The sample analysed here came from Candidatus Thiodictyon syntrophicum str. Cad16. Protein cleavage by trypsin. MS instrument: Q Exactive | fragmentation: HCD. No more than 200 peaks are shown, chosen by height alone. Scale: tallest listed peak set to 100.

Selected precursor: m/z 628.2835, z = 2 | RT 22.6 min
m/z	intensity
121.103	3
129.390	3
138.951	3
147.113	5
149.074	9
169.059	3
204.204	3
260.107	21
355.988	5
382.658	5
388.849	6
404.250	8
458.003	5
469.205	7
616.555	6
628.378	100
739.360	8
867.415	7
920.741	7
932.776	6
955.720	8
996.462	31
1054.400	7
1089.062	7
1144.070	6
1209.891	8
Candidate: MQEQGYDASVK (very high, 99%)
Modified residues: none
Formula: C52H82N14O20S
Share of listed intensity explained: 28%
Protein match: H-NS histone family protein (THSYN_07595, A0A2K8U5J4)
Residues whose order the peaks leave open: M1-Q2, G5-D7, A8-V10
Peak assignments:
ion	m/z
y9	996.46
b2	260.11
y4	404.25
y7	739.36
y8	867.42
y1	147.11